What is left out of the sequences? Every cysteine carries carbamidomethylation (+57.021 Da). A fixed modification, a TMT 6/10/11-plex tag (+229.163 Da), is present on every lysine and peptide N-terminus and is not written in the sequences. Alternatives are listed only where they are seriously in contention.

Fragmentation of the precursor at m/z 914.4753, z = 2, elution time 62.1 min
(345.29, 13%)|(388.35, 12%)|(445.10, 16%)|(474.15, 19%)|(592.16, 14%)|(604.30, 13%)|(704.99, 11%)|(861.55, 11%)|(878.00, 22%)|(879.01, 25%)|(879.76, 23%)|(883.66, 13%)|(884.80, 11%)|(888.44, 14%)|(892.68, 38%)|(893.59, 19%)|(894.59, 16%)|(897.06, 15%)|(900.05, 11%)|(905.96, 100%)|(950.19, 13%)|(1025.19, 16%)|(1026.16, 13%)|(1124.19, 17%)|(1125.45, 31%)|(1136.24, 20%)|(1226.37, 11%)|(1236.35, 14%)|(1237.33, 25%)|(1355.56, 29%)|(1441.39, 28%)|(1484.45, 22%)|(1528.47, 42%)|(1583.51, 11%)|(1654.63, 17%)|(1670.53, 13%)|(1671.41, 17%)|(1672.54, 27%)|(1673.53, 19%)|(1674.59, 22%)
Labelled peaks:
- y4, 474.15
- y8, 950.19
- y11 +TGQ, 1236.35
- b3 +ASG, 445.10
- b4 +F, 592.16
- b7 +TGQ, 878.00
- b8 +F, 1025.19
- b9 +V, 1124.19
- b8 13C, 1026.16
Proposed sequence: ASGFTGQFVTEEVAR (confident)
Formula: C78[13C]4H127N20[15N]O26
Error: -0.3 ppm
Intensity explained: 18%
Bonds covered: 6 of 14
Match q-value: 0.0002
From protein: Saccharopine dehydrogenase-like oxidoreductase (Sccpdh, Q8R127)
Measured neutral mass: 1826.936 Da

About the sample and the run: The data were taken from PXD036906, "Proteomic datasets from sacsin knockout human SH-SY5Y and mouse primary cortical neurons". Material from Mus musculus was analysed. The peptides result from digestion with trypsin. The experiment used CID for fragmentation. Expect fragment mass errors of up to 0.5 m/z.